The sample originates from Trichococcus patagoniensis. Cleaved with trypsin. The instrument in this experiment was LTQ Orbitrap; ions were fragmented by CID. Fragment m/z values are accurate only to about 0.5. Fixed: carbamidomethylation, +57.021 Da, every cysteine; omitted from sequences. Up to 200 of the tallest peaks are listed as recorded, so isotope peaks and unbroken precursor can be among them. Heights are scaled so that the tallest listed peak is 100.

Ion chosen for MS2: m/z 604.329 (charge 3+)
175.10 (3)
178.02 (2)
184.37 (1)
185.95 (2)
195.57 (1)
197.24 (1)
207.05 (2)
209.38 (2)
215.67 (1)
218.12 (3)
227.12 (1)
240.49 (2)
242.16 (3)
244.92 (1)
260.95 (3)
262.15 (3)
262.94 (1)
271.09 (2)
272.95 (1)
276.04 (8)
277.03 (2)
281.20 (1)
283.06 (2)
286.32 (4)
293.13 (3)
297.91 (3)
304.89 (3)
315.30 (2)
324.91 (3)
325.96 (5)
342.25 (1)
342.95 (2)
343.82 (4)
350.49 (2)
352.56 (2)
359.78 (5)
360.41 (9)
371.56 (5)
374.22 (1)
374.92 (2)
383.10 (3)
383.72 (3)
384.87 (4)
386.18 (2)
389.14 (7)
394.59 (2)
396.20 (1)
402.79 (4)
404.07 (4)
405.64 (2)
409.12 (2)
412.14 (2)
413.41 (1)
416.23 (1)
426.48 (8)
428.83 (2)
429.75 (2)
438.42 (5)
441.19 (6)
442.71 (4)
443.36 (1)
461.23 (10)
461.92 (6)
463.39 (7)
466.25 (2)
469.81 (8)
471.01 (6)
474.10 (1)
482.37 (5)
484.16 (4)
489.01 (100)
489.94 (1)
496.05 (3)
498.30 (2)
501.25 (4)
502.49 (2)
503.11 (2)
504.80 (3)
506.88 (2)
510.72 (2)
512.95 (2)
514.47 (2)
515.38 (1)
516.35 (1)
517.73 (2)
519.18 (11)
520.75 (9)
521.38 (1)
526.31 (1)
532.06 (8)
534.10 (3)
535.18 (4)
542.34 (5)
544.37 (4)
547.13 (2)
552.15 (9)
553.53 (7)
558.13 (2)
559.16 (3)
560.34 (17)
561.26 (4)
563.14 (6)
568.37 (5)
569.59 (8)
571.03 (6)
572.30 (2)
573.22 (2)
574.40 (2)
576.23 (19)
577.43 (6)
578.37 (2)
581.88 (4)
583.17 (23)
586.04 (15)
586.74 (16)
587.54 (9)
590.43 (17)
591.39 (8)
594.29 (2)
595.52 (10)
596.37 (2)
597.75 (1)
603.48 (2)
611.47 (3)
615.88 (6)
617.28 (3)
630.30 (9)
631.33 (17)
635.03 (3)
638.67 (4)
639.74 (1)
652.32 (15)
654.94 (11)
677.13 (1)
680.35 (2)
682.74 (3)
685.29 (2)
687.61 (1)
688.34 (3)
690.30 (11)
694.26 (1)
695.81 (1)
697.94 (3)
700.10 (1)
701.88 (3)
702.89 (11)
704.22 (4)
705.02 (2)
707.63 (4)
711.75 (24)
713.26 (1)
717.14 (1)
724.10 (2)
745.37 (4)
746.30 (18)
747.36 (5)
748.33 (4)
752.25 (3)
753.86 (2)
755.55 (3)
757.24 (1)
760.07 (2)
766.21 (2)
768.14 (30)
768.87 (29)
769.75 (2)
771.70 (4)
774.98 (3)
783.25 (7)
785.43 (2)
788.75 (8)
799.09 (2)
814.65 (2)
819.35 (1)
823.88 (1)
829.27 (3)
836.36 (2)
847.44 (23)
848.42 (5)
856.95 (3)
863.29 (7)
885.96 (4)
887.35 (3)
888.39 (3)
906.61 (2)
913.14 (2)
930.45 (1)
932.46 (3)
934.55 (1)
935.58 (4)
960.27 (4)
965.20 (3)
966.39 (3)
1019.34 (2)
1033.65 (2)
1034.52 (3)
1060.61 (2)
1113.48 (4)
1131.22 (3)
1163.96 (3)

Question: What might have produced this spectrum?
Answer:
* M[Oxidation]KLYKGNITDAGVVSAK, 99%

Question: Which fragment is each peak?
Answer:
- 218.12: y2+
- 276.04: b2+
- 386.18: y4-H2O+
- 389.14: b3+
- 532.06: b15+++
- 542.34: y6-H2O+
- 552.15: b4+
- 560.34: y6+
- 561.26: y6+ iso1
- 630.30: y13++
- 631.33: y7+
- 652.32: a5+
- 654.94: b12++
- 702.89: y14-H2O++
- 711.75: y14++
- 746.30: y8+
- 747.36: y8+ iso1
- 768.87: y15++
- 847.44: y9+
- 848.42: y9+ iso1

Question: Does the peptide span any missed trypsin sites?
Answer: Total missed: 2 (after K2 and K5).